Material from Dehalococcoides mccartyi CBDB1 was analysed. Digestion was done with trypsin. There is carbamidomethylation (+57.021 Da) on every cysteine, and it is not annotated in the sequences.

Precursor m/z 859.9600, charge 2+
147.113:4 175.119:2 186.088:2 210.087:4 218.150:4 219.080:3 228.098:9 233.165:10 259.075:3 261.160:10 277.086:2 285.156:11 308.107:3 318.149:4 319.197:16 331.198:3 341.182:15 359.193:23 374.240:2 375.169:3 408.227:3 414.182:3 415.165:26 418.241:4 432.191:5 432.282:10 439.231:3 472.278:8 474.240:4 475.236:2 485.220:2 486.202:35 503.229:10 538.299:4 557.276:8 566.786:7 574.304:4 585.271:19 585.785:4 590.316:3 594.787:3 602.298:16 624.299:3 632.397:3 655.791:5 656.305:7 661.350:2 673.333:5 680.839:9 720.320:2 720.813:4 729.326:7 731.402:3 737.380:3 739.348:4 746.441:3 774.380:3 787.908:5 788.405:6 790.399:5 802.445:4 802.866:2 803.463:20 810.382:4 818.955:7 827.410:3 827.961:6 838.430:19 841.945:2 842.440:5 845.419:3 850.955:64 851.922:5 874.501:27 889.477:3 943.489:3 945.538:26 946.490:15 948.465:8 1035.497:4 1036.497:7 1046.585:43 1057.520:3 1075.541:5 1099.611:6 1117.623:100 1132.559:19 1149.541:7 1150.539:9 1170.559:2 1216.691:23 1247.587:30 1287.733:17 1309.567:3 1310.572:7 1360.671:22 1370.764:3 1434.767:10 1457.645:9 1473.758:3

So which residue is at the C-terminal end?
Lysine, written K.

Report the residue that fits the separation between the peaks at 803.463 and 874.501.
Subtraction gives 71.038, which matches the residue mass of alanine (A) (71.037).

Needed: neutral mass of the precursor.
The value is 1717.905 Da, the product of (m/z − 1.00728) and 2.

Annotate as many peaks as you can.
1117.623 [y12] | 850.955 [precursor-H2O++] | 1046.585 [y11] | 486.202 [b5-NH3] | 874.501 [y9] | 415.165 [b4-NH3] | 945.538 [y10] | 1216.691 [y13] | 803.463 [y8] | 585.271 [b6-NH3] | 1287.733 [y14] | 602.298 [b6] | 319.197 [y3] | 285.156 [b3] | 432.282 [y4] | 1434.767 [y15] | 503.229 [b5] | 656.305 [b7-NH3] | 827.961 [precursor-CH4SO++] | 1099.611 [y12-H2O] | 673.333 [b7] | 432.191 [b4] | 147.113 [y1] | 538.299 [b6-CH4SO] | 318.149 [int(VM(+15.99)A)] | 574.304 [a6] | 218.150 [y2] | 1370.764 [y15-CH4SO] | 746.441 [y7] | 414.182 [b4-H2O] | 219.080 [int(M(+15.99)A)] | 774.380 [b8] | 827.410 [b9-H2O] | 845.419 [b9] | 375.169 [int(GVM(+15.99)A)] | 632.397 [y6] | 439.231 [b5-CH4SO] | 475.236 [a5] | 186.088 [b2] | 485.220 [b5-H2O] | 1170.559 [b13-H2O]

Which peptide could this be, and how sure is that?
QGVM(+15.99)AVATAAGNTVITAK
P(correct): 0.99